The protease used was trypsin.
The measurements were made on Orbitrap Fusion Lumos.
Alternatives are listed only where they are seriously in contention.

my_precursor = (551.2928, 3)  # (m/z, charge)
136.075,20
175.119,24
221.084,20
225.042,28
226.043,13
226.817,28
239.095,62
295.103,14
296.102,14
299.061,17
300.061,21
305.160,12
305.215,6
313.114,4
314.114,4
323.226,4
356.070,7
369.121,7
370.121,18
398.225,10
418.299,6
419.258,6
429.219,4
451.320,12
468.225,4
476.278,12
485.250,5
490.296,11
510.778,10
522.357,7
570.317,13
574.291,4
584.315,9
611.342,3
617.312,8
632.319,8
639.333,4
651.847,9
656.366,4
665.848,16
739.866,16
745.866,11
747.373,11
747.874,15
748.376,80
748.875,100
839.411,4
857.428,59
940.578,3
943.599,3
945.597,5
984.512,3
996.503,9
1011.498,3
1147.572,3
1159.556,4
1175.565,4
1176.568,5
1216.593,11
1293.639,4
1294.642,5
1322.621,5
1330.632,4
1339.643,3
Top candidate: [TMTpro]-NGYRPQFYFR (confident)
Formula: C72[13C]7H111N19[15N]2O18; Monoisotopic mass: 1650.8592 Da; Matched intensity: 28%; Bonds covered: 7 of 9; From protein: Elongation factor Tu (tuf, Q6MJ00); Location: 327-336; Species: Bdellovibrio bacteriovorus; Neutral mass: 1650.857 Da; Residues the ladder does not order: Y3-R4, P5-Q6
Peak assignments: y1 = 175.119, y3 = 485.250, y4 = 632.319, y6 = 857.428, y6++ = 429.219, y9++ = 617.312, b1 = 419.258, b2 = 476.278, b4++ = 398.225, b6++ = 510.778, b7++ = 584.315, b8++ = 665.848, y2-NH3 = 305.160, y3-NH3 = 468.225, y7-NH3 = 996.503, y8-NH3 = 1159.556, y9-NH3 = 1216.593, a3 = 611.342, immonium Y = 136.075, intact tag = 305.215